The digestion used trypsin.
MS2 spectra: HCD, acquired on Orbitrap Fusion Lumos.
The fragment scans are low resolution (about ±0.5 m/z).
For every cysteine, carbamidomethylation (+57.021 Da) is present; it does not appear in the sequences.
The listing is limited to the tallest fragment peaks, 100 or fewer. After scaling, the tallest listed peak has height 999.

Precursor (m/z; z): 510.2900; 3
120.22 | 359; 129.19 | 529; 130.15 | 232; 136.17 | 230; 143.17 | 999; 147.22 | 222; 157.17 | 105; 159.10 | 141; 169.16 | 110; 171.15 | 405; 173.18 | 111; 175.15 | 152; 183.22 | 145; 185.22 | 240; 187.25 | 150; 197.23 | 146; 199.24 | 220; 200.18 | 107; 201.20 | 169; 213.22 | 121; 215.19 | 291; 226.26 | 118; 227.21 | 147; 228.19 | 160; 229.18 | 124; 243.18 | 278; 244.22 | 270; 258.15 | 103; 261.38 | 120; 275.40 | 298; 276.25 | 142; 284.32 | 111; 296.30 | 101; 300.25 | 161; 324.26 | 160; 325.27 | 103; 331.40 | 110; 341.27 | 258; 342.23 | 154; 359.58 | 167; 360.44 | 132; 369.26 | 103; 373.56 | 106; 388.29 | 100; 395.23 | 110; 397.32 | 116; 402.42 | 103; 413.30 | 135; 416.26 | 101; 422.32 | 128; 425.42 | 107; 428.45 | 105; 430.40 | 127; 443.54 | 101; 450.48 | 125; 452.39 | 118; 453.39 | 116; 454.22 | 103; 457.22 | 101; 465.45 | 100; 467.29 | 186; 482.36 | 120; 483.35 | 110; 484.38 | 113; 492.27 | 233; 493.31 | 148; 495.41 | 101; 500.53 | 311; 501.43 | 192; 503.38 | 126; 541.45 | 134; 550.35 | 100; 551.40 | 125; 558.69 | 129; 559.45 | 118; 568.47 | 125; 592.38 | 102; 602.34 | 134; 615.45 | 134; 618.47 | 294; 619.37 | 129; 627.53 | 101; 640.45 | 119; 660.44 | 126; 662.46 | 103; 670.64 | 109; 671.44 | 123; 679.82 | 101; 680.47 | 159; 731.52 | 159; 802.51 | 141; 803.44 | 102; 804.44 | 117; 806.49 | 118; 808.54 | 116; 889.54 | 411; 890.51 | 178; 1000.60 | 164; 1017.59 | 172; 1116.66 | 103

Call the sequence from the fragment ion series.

With a charge of 3+, the precursor at m/z 510.2900 amounts to 1527.848 Da as a neutral molecule.

y series read C-terminus first; origin at water plus a proton (19.018):
y1 147.22: +128.20 = K/Q
y2 275.40: +128.18 = K/Q
y4 503.38: +227.98 = a gap that could be D + L/I, or E + V, or M + P, or N + N
y5 618.47: +115.09 = D
y6 731.52: +113.05 = L/I
y7 802.51: +70.99 = A
y8 889.54: +87.03 = S
y9 1017.59: +128.05 = K/Q
y10 1116.66: +99.07 = V
Last y -> MH+ (whole peptide): 412.20 = an unread stretch

Starting from a proton (1.007), the b series reads from the N-terminus:
b2 171.15: +170.14 = a gap that could be A + V, or G + L/I
b3 300.25: +129.10 = E
b4 413.30: +113.05 = L/I
b6 640.45: +227.15 = a gap that could be A + R, or K/Q + V, or L/I + N

What the steps support is [170.14 Da]ELV(K/Q)SALD[227.98 Da](K/Q)(K/Q); they leave the rest open. I and L are not distinguished.

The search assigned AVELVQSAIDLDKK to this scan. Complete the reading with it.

170.14 = AV (calculated 170.106)
227.98 = LD (calculated 228.111)
The whole peptide comes to 1527.851 Da, against 1527.848 measured.

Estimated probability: 99%
Ions assigned:
m/z 147.22: y1
m/z 275.40: y2
m/z 503.38: y4
m/z 618.47: y5
m/z 731.52: y6
m/z 802.51: y7
m/z 889.54: y8
m/z 1017.59: y9
m/z 1116.66: y10
m/z 615.45: y11++
m/z 171.15: b2
m/z 300.25: b3
m/z 413.30: b4
m/z 640.45: b6
m/z 129.19: y1-H2O
m/z 500.53: y9-H2O++
m/z 143.17: a2
m/z 619.37: y5 isotope
m/z 890.51: y8 isotope